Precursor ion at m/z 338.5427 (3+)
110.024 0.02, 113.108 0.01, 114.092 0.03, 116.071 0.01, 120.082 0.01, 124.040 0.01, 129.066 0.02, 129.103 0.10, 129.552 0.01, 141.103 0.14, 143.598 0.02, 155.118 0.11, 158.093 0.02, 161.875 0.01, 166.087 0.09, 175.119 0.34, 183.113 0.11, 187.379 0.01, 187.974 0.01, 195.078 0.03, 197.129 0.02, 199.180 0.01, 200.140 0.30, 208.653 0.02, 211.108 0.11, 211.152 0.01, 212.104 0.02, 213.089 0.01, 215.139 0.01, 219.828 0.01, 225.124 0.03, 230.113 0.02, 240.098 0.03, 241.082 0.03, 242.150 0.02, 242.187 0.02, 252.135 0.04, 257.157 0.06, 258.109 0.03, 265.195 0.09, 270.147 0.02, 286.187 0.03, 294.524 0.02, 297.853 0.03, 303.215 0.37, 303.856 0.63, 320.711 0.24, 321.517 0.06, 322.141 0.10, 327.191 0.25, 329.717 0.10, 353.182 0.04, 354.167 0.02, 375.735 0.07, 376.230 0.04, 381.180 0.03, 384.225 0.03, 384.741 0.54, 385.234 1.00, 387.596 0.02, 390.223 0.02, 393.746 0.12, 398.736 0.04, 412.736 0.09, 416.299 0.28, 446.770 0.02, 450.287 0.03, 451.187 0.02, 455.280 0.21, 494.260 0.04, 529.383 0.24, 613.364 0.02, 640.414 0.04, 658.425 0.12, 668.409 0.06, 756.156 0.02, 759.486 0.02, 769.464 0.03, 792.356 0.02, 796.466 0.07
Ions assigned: 175.119: y1, 303.215: y2, 416.299: y3, 208.653: y3(2+), 529.383: y4, 265.195: y4(2+), 658.425: y5, 329.717: y5(2+), 393.746: y6(2+), 450.287: y7(2+), 158.093: y1-NH3, 286.187: y2-NH3, 143.598: y2-NH3(2+), 640.414: y5-H2O, 320.711: y5-H2O(2+), 769.464: y6-NH3, 384.741: y6-H2O(2+), 385.234: y6-NH3(2+), 211.108: b2-NH3, 200.140: a2, 230.113: QE-CO internal, 240.098: QE-H2O internal, 242.150: IQ internal, 242.187: LK internal, 258.109: QE internal
Top hit: NIQELLKR
Reliability: 0.99
Modifications: none | Precursor mass error: +3.3 ppm | Intensity explained: 58% | Backbone bonds with an ion: 7 of 7 | From protein: Tektin-4 (TEKT4, Q8WW24) | Location: 173-180 | Measured neutral mass: 1012.606 Da | Order taken from the database: none

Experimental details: The sample was taken from Homo sapiens. The protein sample was treated with trypsin for digestion. Fragment ions were generated by HCD.